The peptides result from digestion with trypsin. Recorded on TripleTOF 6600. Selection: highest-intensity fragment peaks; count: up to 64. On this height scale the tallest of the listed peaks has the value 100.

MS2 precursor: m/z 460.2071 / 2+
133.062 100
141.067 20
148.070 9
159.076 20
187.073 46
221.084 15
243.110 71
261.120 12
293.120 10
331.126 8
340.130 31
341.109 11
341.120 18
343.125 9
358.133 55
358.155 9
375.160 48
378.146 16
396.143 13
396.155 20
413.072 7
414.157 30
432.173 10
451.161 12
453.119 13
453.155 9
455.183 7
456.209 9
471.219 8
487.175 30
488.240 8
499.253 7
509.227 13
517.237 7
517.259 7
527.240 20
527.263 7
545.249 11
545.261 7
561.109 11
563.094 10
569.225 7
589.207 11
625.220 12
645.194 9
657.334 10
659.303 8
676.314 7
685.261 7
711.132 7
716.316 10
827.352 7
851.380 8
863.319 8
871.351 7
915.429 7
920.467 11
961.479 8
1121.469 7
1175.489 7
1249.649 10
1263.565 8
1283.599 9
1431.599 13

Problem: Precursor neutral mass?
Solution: 918.400 Da, which is the difference m/z − 1.00728 multiplied by 2.

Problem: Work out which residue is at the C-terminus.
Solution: N = asparagine.

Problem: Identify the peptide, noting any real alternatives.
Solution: ADGSTINQN
Posterior probability: 99%

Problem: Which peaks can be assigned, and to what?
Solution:
ion	m/z
y1	133.062
y2	261.120
y3	375.160
y4	488.240
y6	676.314
b2	187.073
b4	331.126
b5	432.173
b6	545.261
b7	659.303
y2-18	243.110
y3-17	358.133
y4-17	471.219
y7-17	716.316
b5-18	414.157
b6-18	527.240
a2	159.076

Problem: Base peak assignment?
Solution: Ion: y1. m/z: 133.062. Corresponds to the last residue (N), charge 1+.

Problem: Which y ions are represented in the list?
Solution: y1, y2, y3, y4 and y6.